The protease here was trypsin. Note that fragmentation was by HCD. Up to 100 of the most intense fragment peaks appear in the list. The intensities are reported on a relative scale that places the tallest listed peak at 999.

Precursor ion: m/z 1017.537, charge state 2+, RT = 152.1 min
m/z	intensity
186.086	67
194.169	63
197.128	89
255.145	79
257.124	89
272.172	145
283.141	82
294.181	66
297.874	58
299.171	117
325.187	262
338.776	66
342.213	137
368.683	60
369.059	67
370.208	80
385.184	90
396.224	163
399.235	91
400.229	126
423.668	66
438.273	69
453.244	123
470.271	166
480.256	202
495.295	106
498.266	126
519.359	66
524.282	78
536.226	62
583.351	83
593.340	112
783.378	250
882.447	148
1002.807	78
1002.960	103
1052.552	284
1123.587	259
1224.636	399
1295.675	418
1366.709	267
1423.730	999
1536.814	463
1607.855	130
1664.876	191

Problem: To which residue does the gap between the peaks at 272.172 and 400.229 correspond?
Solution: The step is 128.057; glutamine (Q) has residue mass 128.059 and matches it.

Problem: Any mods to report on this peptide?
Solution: Modifications to report: none.

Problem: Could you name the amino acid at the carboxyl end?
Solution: R, arginine.

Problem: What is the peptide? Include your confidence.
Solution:
* AGIGAGALGAATAGLVGYYQPR [confident]

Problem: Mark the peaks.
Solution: 186.09 is int GAG, 255.15 is y2-17, 257.12 is int GAGA, 272.17 is y2, 299.17 is b4, 342.21 is a5, 370.21 is b5, 400.23 is y3, 470.27 is a7, 480.26 is b7-18, 498.27 is b7, 593.34 is b8-18, 783.38 is y6, 882.45 is y7, 1052.55 is y9, 1123.59 is y10, 1224.64 is y11, 1295.68 is y12, 1366.71 is y13, 1423.73 is y14, 1536.81 is y15, 1607.86 is y16, 1664.88 is y17

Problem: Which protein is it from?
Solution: Carotenoid phi-ring synthase (crtU, Q8KFK3), residues 14 to 35.